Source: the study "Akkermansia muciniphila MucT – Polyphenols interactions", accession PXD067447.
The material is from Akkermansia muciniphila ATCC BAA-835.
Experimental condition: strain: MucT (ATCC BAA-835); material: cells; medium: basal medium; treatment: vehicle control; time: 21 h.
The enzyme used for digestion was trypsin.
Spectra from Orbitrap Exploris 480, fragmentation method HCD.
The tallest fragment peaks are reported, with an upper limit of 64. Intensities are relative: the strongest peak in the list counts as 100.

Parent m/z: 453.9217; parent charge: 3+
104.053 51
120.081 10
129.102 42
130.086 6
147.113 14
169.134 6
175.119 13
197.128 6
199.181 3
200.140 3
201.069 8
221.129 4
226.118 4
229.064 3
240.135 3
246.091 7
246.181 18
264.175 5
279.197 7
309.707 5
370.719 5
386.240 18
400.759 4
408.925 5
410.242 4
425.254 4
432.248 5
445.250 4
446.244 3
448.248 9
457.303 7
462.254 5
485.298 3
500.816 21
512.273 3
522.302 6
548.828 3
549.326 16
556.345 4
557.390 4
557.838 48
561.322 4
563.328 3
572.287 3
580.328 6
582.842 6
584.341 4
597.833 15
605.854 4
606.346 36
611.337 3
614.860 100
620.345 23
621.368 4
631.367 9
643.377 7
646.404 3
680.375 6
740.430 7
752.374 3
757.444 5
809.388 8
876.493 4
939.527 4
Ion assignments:
175.119,y1+ +R
557.390,y4+ +RLI
279.197,y4++
400.759,y6++ +KD
457.303,y7++ +L
500.816,y8++ +S
557.838,y9++ +N
614.860,y10++ +N
410.242,y10+++
246.091,b2+ +MN
548.828,y9-H2O++
549.326,y9-NH3++
605.854,y10-H2O++
606.346,y10-NH3++
229.064,b2-NH3+
448.248,precursor-NH3+++
680.375,precursor++
104.053,Imm-M
Candidates, best first:
1. MNNSLKDRLIR, probability 99%
Mods: none; Formula: C56H102N20O17S; Theoretical neutral mass: 1358.7453 Da; Error: -1.5 ppm; Matched intensity: 51%; From protein: Ribonuclease R (rnr, B2UQL2); Location: 1-11; Protein's organism: Akkermansia muciniphila; Measured neutral mass: 1358.743 Da; Residues whose order the peaks leave open: K6-D7, R8-I10